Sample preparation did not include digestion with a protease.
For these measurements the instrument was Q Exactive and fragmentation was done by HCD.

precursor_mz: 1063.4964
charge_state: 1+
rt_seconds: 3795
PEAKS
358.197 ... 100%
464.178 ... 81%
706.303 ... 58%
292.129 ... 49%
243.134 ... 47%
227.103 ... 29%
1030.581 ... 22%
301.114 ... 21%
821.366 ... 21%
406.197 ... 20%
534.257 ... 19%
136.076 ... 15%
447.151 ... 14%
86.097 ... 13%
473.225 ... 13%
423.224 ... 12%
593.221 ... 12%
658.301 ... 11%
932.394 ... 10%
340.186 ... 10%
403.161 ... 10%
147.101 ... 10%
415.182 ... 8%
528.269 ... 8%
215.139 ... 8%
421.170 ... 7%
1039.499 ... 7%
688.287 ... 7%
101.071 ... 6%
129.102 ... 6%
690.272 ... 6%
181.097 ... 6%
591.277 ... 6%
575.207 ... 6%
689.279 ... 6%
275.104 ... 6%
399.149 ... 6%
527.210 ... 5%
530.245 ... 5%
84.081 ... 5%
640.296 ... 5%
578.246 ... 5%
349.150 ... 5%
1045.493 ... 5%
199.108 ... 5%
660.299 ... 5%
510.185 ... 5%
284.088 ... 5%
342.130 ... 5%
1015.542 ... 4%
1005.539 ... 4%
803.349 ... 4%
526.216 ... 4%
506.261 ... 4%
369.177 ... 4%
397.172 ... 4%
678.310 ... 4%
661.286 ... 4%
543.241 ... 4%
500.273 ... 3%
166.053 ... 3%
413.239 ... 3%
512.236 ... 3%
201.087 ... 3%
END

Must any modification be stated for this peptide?
Nope.

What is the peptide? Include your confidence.
IEYQGDPEL
Conf.: 0.99

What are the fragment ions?
m/z 86.097: imm L/I
m/z 101.071: imm Q
m/z 136.076: imm Y
m/z 199.108: PE-CO internal
m/z 215.139: a2
m/z 227.103: PE internal
m/z 243.134: b2
m/z 292.129: YQ internal
m/z 301.114: QGD internal
m/z 340.186: y3-H2O
m/z 342.130: DPE internal
m/z 349.150: YQG internal
m/z 358.197: y3
m/z 399.149: GDPE internal
m/z 403.161: EYQ-H2O internal
m/z 406.197: b3
m/z 421.170: EYQ internal
m/z 464.178: YQGD internal
m/z 473.225: y4
m/z 506.261: a4
m/z 512.236: y5-H2O
m/z 530.245: y5
m/z 534.257: b4
m/z 591.277: b5
m/z 640.296: y6-H2O
m/z 658.301: y6
m/z 678.310: a6
m/z 688.287: b6-H2O
m/z 689.279: b6-NH3
m/z 706.303: b6
m/z 803.349: b7
m/z 821.366: y7
m/z 932.394: b8

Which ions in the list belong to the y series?
y3, y4, y5, y6 and y7.

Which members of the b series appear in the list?
b2, b3, b4, b5, b6, b7 and b8.

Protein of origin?
Sphingomyelin phosphodiesterase 4 (SMPD4, Q9NXE4), residues 724 to 732.

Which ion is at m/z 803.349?
m/z 803.349 is due to b7, that is, the first 7 residues (IEYQGDP), charge 1+.